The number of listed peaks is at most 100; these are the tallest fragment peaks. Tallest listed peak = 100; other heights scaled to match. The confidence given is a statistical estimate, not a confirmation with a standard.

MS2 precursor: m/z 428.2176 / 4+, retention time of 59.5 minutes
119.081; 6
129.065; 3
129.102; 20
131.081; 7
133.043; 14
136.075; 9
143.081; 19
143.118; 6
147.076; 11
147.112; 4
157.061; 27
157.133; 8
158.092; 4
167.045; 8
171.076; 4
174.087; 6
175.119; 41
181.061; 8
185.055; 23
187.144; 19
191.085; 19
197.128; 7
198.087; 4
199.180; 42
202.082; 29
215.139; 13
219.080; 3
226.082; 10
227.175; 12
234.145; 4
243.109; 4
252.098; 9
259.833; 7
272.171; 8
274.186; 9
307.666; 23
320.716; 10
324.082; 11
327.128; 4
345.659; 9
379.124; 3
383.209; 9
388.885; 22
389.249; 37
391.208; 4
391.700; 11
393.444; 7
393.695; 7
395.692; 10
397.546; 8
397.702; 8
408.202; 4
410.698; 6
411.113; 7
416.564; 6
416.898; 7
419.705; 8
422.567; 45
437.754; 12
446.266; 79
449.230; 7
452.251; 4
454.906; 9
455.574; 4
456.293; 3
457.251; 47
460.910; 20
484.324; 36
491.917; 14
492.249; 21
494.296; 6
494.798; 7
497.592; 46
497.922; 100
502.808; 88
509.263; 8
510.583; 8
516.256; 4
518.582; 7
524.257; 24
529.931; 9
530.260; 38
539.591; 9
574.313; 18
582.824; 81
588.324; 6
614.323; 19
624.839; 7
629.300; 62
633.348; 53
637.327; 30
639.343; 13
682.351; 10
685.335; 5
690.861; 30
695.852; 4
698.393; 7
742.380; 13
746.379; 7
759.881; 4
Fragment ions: 175.119 = y1 | 274.186 = y2 | 484.324 = y4 | 320.716 = y5^2 | 389.249 = y6^2 | 259.833 = y6^3 | 446.266 = y7^2 | 502.808 = y8^2 | 582.824 = y9^2 | 388.885 = y9^3 | 633.348 = y10^2 | 422.567 = y10^3 | 690.861 = y11^2 | 460.910 = y11^3 | 202.082 = b2 | 158.092 = y1-NH3 | 437.754 = y7-NH3^2 | 494.296 = y8-NH3^2 | 574.313 = y9-NH3^2 | 624.839 = y10-NH3^2 | 682.351 = y11-NH3^2 | 746.379 = y12-NH3^2 | 185.055 = b2-NH3 | 174.087 = a2 | 243.109 = int. NQ | 133.043 = imm C(cam) | 494.798 = y8-NH3^2+i
Possible peptides:
1) SNQDTC[+57.0215]LNHRPIVR: 99%
PTMs: carbamidomethylation on C6
Share of listed intensity explained: 42%
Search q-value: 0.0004
Neutral mass: 1708.841 Da
Order not fixed by the main ion series: S1-N2, P11-I12

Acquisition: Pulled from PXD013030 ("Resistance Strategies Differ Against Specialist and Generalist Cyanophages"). The study examines how naturally resistant marine Synechococcus cyanobacteria resist infection by specialist and generalist cyanophages, and whether resistance acts outside the cell (blocking entry) or inside it (arrest during infection). Proteomics was run on cyanobacterial cultures infected with cyanophages, plus an uninfected culture. The sample: organism: Synechococcus; treatment: uninfected. Peptides were generated by digestion with trypsin. The measurements used Q Exactive as the mass spectrometer and HCD for fragmentation.